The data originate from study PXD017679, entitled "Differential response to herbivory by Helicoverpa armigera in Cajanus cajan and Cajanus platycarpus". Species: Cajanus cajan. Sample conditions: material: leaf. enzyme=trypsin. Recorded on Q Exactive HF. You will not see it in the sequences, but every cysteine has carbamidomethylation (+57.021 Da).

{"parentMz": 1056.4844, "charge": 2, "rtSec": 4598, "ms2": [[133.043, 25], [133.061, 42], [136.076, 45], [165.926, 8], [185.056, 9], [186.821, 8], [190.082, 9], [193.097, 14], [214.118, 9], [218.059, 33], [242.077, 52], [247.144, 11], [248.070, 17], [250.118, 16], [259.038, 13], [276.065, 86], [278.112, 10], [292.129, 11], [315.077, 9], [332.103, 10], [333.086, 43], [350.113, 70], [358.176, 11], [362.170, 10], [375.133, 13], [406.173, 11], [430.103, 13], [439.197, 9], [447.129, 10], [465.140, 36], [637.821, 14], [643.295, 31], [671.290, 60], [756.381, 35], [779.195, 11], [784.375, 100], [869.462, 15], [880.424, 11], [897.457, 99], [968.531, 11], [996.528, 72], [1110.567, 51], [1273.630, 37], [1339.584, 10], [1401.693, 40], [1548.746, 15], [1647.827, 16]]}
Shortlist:
#1 GYQQGHLIVNYQFVDCGN (confidence 99%)
Matched intensity: 88%
Bond coverage: 12 of 17
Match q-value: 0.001
Protein match: chitinase (KK1_011068, A0A151TXM3)
Residues: 171-188
Species: Cajanus cajan
Precursor neutral mass: 2110.954 Da
Fragment annotation:
m/z 784.38: b7
m/z 897.46: b8
m/z 276.07: int DC
m/z 996.53: b9
m/z 350.11: y3
m/z 671.29: b6
m/z 1110.57: b10
m/z 136.08: immonium Y
m/z 333.09: y3-NH3
m/z 133.06: y1
m/z 1401.69: b12
m/z 1273.63: b11
m/z 465.14: y4
m/z 756.38: a7
m/z 218.06: int CG
m/z 643.30: a6
m/z 133.04: immonium C(cam)
m/z 248.07: int DC-CO
m/z 250.12: int NY-CO
m/z 1647.83: b14
m/z 869.46: a8
m/z 1548.75: b13
m/z 193.10: a2
m/z 375.13: int VDC
m/z 292.13: int YQ
m/z 406.17: int NYQ
m/z 880.42: b8-NH3
m/z 968.53: a9
m/z 247.14: int FV
m/z 447.13: y4-H2O
m/z 332.10: y3-H2O
m/z 362.17: int FVD
m/z 278.11: int NY
m/z 214.12: int VN
m/z 439.20: int YQF
m/z 190.08: y2